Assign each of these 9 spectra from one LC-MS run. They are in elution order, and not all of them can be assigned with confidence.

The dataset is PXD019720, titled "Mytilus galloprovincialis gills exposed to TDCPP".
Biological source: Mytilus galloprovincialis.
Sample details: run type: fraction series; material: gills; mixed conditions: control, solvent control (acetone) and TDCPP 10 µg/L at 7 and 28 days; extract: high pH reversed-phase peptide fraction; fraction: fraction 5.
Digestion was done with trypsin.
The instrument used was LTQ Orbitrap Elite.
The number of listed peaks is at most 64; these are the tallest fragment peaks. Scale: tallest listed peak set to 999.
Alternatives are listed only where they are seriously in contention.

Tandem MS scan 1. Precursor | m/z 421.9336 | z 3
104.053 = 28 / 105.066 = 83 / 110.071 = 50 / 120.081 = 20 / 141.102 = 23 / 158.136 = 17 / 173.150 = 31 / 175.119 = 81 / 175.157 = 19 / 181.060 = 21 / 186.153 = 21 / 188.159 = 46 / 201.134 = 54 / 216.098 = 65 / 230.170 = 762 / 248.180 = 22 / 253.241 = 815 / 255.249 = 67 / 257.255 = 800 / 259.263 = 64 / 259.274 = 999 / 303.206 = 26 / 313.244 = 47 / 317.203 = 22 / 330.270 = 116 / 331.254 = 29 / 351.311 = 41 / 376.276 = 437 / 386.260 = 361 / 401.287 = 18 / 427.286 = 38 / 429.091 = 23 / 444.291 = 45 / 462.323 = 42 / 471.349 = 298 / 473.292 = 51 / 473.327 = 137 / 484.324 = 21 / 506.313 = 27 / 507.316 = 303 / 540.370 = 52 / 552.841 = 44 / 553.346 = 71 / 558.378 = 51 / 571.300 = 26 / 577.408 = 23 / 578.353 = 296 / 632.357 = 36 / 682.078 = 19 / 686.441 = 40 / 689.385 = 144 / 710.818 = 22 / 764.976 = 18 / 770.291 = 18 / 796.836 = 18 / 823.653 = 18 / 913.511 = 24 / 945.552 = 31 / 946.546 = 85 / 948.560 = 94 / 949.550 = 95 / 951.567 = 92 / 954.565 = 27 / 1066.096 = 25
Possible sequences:
1) LK[TMT6plex]SQAMK[TMT6plex] (confidence 98%)
Calculated monoisotopic mass: 1262.7786 Da; Mass error: +0.3 ppm; Explained intensity: 32%; Bond coverage: 5 of 6; Measured neutral mass: 1262.779 Da
Peak assignments: {"Imm-M": 104.053, "tag ion": 230.170, "y1": 376.276, "b2": 471.349, "y2": 507.316, "b3-H2O": 540.370, "b3": 558.378, "y3": 578.353, "b4": 686.441, "y4-NH3": 689.385}

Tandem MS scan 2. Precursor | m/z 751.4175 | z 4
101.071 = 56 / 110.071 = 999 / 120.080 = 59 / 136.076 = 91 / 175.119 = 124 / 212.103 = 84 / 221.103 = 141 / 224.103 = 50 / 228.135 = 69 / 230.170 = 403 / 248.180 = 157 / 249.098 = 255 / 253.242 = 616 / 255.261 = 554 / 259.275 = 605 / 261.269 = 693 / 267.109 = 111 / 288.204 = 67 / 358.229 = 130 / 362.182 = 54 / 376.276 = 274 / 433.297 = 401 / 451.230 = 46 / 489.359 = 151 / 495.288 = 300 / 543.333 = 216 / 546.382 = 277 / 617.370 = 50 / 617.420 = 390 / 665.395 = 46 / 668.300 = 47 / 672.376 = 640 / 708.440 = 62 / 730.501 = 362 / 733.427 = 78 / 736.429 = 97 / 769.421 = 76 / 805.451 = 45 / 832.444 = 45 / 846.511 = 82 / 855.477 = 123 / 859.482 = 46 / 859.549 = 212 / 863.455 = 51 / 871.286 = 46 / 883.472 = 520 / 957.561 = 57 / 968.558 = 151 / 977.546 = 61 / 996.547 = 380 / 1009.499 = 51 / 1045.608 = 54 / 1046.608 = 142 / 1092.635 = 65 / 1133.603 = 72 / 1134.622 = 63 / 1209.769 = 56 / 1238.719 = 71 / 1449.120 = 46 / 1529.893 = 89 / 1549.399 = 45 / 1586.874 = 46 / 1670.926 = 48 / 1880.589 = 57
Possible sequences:
1) [TMT6plex]-LAEEPNLHSTDVQVLEHELAIGK[TMT6plex] with an M+2 precursor (confidence 99%)
Calculated monoisotopic mass: 2999.6333 Da; Explained intensity: 54%; Bond coverage: 14 of 22; Source protein: Nesprin-1 (MGAL_10B092269, A0A8B6GHV0); Measured neutral mass: 3001.641 Da (M+2 peak)
Peak assignments: {"Imm-Q": 101.071, "Imm-H": 110.071, "int. PN": 212.103, "int. NL": 228.135, "tag ion": 230.170, "int. EH-H2O": 249.098, "int. EH": 267.109, "y1": 376.276, "y2": 433.297, "int. HELA": 451.230, "b3": 543.333, "y3": 546.382, "y4": 617.420, "b4": 672.376, "y5": 730.501, "y11^2": 733.427, "b5": 769.421, "a6": 855.477, "y6": 859.549, "b6": 883.472, "a7": 968.558, "b7": 996.547, "b8": 1133.603, "y9": 1238.719}

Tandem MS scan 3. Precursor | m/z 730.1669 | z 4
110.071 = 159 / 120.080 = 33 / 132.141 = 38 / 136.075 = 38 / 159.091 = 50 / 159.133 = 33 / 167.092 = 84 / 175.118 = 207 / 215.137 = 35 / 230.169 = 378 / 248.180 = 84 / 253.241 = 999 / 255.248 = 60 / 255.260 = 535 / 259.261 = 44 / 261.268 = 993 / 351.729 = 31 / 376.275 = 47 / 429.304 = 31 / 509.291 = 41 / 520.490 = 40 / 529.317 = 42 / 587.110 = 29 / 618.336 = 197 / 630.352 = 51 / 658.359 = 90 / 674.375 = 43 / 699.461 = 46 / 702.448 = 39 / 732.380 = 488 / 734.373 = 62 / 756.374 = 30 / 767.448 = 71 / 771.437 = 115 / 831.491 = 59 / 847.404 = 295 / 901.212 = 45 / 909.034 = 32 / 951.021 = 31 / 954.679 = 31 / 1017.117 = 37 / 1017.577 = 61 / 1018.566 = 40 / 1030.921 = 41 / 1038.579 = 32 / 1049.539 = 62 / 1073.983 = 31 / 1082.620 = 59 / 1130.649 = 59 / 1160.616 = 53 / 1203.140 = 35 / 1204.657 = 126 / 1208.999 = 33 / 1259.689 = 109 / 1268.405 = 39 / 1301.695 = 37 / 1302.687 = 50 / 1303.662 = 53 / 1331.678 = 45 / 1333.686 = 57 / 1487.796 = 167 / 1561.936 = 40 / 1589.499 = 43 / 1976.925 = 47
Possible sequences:
1) [TMT6plex]-K[TMT6plex]DEWLELDLIK[TMT6plex]N[Deamidated]NNMVVR (confidence 90%)
2) [TMT6plex]-K[TMT6plex]DEWLELDLIK[TMT6plex]NN[Deamidated]NMVVR (confidence 5%)
Calculated monoisotopic mass: 2916.6351 Da; Mass error: +1.1 ppm; Explained intensity: 35%; Bond coverage: 11 of 17; Measured neutral mass: 2916.638 Da
Peak assignments, assuming the first: {"Imm-W": 159.091, "y1": 175.118, "tag ion": 230.169, "b2^2": 351.729, "b4^2": 509.291, "y5": 618.336, "b6^2": 630.352, "int. DLIK[TMT6plex]": 699.461, "b2": 702.448, "y6": 732.380, "b13^3": 767.448, "b3": 831.491, "y7": 847.404, "y14^2": 951.021, "b4": 1017.577, "b5": 1130.649, "y8": 1204.657, "b6": 1259.689, "b8": 1487.796}

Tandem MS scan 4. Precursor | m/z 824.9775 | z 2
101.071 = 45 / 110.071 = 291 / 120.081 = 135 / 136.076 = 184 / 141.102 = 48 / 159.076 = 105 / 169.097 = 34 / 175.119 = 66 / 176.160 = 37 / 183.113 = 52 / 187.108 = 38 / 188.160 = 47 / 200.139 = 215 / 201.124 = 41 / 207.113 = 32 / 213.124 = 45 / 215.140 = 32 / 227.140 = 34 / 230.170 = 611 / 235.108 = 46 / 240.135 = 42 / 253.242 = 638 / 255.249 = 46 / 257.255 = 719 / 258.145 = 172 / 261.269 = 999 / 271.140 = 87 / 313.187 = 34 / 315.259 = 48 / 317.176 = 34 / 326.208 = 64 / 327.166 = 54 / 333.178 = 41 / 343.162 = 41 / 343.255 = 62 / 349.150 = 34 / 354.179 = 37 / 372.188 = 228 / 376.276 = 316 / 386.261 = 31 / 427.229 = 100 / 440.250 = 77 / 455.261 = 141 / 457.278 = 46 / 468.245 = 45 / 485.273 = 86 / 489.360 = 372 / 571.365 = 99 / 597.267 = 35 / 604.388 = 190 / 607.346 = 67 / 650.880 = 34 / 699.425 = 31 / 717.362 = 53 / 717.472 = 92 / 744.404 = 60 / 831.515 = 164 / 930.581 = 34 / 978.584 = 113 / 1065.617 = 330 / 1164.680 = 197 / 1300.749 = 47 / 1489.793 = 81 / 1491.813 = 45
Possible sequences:
1) TGVNIVSFNIDIK[TMT6plex] (confidence 99%)
Calculated monoisotopic mass: 1647.9399 Da; Mass error: +0.4 ppm; Explained intensity: 41%; Bond coverage: 11 of 12; Source protein: CUB domain-containing protein (MGAL_10B092198, A0A8B6EFL6); Measured neutral mass: 1647.940 Da
Peak assignments: {"Imm-F": 120.081, "b2": 159.076, "tag ion": 230.170, "b3-H2O": 240.135, "b3": 258.145, "int. GVN": 271.140, "int. NID": 343.162, "int. SFN": 349.150, "b4-H2O": 354.179, "b4": 372.188, "y1": 376.276, "a5": 457.278, "b5-NH3": 468.245, "b5": 485.273, "y2": 489.360, "y3": 604.388, "y4": 717.472, "y5": 831.515, "y6": 978.584, "y7": 1065.617, "y8": 1164.680}

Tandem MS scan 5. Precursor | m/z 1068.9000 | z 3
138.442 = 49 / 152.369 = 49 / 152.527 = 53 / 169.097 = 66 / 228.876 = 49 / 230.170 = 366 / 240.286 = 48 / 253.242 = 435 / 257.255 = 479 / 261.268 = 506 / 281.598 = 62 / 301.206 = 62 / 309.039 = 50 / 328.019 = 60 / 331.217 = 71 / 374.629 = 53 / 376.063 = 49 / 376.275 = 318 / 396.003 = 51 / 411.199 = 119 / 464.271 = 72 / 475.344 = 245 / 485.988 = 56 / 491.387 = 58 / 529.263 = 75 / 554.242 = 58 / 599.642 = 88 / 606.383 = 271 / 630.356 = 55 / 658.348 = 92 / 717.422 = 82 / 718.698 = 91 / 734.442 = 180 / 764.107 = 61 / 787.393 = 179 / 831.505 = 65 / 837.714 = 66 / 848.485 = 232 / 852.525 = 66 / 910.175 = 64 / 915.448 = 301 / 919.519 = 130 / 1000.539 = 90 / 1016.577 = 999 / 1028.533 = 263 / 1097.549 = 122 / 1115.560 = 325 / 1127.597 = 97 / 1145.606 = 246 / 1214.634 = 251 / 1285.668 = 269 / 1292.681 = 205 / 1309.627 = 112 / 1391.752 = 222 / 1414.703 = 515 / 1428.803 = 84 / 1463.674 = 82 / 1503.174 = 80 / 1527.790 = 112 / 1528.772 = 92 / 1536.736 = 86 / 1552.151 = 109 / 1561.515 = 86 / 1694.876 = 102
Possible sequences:
1) [TMT6plex]-AYH[Carbamidomethyl]EQLSVAEITNAVFEPANQMVK[TMT6plex] (confidence 75%)
Measured neutral mass: 3203.678 Da
Peak assignments: {"int. PA": 169.097, "tag ion": 230.170, "b1": 301.206, "y1": 376.275, "int. PANQ": 411.199, "b2": 464.271, "y2": 475.344, "y3": 606.383, "a3": 630.356, "b3": 658.348, "y4-NH3": 717.422, "y4": 734.442, "b4": 787.393, "y5": 848.485, "b5": 915.448, "y6": 919.519, "a6": 1000.539, "y7": 1016.577, "b6": 1028.533, "b7-H2O": 1097.549, "b7": 1115.560, "y8-H2O": 1127.597, "y8": 1145.606, "b8": 1214.634, "b9": 1285.668, "y9": 1292.681, "y10": 1391.752, "b10": 1414.703, "b11": 1527.790}

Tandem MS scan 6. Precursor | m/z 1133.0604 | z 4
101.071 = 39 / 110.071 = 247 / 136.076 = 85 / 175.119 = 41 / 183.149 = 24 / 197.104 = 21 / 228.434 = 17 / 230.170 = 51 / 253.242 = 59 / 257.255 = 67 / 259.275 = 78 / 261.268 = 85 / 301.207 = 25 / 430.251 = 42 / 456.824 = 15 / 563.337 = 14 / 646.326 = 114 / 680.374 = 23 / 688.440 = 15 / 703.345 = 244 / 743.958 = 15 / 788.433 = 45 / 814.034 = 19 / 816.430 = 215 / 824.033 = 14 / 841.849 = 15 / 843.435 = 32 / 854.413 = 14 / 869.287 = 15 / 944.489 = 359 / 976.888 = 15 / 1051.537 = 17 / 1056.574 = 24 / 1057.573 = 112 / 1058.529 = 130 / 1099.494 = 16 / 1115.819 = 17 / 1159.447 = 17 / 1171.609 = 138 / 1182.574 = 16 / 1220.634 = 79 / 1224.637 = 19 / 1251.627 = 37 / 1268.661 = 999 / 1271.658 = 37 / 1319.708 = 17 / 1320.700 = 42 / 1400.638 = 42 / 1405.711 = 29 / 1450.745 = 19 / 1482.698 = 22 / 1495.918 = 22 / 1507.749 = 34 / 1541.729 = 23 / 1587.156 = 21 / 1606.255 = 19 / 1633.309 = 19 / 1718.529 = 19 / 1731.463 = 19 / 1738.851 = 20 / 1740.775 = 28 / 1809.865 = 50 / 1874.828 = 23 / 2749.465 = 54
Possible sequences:
1) [TMT6plex]-AETDGIQLYVMGLNINDREELDETSSHPLNTYQYLTR with an M+1 precursor (confidence 95%)
Calculated monoisotopic mass: 4527.2067 Da; Explained intensity: 77%; Bond coverage: 19 of 36; Source protein: Collagen, type VI, alpha (MGAL_10B022863, A0A8B6H779); Measured neutral mass: 4528.212 Da (M+1 peak)
Peak assignments: {"Imm-Q": 101.071, "Imm-H": 110.071, "Imm-Y": 136.076, "y1": 175.119, "tag ion": 230.170, "b1": 301.207, "b2": 430.251, "b4": 646.326, "y5": 680.374, "b5": 703.345, "a6": 788.433, "b6": 816.430, "y6": 843.435, "b7": 944.489, "b8": 1057.573, "y8": 1058.529, "y9": 1171.609, "b9": 1220.634, "y10-NH3": 1251.627, "y10": 1268.661, "b10": 1319.708, "b10+i": 1320.700, "y11": 1405.711, "b11": 1450.745, "b12": 1507.749, "y15": 1809.865}

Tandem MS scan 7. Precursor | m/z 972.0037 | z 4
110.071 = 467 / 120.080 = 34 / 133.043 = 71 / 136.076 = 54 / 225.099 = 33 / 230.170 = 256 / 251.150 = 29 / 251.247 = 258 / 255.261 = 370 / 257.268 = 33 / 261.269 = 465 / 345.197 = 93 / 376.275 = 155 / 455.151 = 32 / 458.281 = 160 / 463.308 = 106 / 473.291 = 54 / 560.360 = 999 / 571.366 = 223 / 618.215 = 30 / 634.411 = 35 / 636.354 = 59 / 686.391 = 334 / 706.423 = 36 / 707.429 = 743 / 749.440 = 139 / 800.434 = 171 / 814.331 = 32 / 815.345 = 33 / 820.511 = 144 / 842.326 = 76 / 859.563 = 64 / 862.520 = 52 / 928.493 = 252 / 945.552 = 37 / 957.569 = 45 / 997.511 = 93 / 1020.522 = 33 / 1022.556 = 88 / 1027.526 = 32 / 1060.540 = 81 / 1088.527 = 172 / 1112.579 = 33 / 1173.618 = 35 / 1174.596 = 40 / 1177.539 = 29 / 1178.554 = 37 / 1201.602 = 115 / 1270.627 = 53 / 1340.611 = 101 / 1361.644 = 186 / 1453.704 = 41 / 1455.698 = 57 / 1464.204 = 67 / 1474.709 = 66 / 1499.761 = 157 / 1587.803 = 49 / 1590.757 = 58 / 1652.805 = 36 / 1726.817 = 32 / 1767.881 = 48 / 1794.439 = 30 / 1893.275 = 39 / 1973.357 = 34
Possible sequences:
1) [TMT6plex]-DILDNQC[Carbamidomethyl]LC[Carbamidomethyl]ILYK[TMT6plex]DPVYDDDHLFPSK[TMT6plex] with an M+1 precursor (confidence 99%)
Calculated monoisotopic mass: 3882.9781 Da; Explained intensity: 67%; Bond coverage: 17 of 25; Source protein: 5'-3' exoribonuclease (MGAL_10B029655, A0A8B6HRC5); Measured neutral mass: 3883.986 Da (M+1 peak)
Peak assignments: {"Imm-H": 110.071, "Imm-F": 120.080, "Imm-C(cam)": 133.043, "Imm-Y": 136.076, "tag ion": 230.170, "int. HL": 251.150, "b1": 345.197, "y1": 376.275, "b2": 458.281, "y2": 463.308, "int. K[TMT6plex]D": 473.291, "y3": 560.360, "b3": 571.366, "int. LYK[TMT6plex]": 634.411, "int. YK[TMT6plex]D": 636.354, "b4": 686.391, "y4": 707.429, "int. LYK[TMT6plex]D": 749.440, "b5": 800.434, "y5": 820.511, "b6": 928.493, "y6": 957.569, "b7": 1088.527, "a8": 1173.618, "b8": 1201.602, "b9": 1361.644, "b20-NH3^2": 1455.698, "b20^2": 1464.204, "b10": 1474.709, "b11": 1587.803}

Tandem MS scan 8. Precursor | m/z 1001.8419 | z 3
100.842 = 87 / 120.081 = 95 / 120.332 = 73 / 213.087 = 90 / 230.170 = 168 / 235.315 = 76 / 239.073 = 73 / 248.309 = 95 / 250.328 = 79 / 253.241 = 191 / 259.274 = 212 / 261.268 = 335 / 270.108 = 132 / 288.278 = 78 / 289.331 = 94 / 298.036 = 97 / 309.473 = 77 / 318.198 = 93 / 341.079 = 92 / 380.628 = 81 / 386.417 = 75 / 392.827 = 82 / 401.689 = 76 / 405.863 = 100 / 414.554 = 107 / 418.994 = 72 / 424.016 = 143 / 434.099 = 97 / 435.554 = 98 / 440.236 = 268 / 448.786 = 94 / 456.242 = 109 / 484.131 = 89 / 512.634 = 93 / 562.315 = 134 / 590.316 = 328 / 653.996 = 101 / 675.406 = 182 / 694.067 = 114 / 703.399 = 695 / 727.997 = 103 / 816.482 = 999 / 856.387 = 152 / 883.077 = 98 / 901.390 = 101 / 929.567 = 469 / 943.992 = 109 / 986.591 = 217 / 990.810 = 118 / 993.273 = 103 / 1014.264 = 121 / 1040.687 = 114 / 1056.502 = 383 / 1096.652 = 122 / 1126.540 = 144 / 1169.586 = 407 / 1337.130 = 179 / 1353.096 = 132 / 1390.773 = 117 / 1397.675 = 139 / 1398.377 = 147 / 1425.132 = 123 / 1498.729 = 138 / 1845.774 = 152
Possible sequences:
1) [TMT6plex]-SLC[Carbamidomethyl]LLLGPDFC[Carbamidomethyl]TDIITVETADH[Carbamidomethyl]AR (confidence 40%)
Measured neutral mass: 3002.504 Da
Peak assignments: {"Imm-F": 120.081, "int. PD": 213.087, "tag ion": 230.170, "int. GPD": 270.108, "y3": 440.236, "a3": 562.315, "b3": 590.316, "a4": 675.406, "b4": 703.399, "b5": 816.482, "y7": 856.387, "b6": 929.567, "b7": 986.591, "y9": 1056.502, "y10": 1169.586, "y13": 1498.729}

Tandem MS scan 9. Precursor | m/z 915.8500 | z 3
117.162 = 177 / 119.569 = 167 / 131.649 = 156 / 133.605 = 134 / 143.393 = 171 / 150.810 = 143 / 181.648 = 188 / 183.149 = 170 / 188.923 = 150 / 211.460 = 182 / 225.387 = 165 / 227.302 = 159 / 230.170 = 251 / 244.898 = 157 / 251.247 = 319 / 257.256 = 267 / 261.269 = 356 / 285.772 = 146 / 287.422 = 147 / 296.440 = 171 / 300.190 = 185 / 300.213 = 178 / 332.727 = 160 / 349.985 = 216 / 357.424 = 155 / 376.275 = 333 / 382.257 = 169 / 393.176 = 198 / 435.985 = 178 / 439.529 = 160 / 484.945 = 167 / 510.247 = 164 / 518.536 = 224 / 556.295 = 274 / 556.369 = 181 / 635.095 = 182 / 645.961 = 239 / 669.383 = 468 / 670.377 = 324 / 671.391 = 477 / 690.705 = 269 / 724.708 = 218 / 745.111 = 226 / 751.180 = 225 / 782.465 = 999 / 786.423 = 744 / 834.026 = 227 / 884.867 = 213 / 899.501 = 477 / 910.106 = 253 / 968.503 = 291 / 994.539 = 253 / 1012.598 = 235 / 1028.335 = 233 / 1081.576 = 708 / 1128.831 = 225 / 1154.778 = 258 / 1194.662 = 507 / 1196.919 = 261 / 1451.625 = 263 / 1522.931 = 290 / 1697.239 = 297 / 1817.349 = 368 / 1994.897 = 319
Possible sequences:
1) [TMT6plex]-YYILPDSLPLDTLLIDDT[Dehydrated]PK[TMT6plex] (confidence 85%)
Calculated monoisotopic mass: 2744.5294 Da; Mass error: -0.4 ppm; Explained intensity: 35%; Bond coverage: 12 of 19; Source protein: Small nuclear ribonucleoprotein Sm D1 (MGAL_10B054828, A0A8B6FAI5); Measured neutral mass: 2744.528 Da
Peak assignments: {"tag ion": 230.170, "y1": 376.275, "b2": 556.295, "y3": 556.369, "b3": 669.383, "y4": 671.391, "b4": 782.465, "y5": 786.423, "y6": 899.501, "b6": 994.539, "y7": 1012.598, "b7": 1081.576, "b8": 1194.662}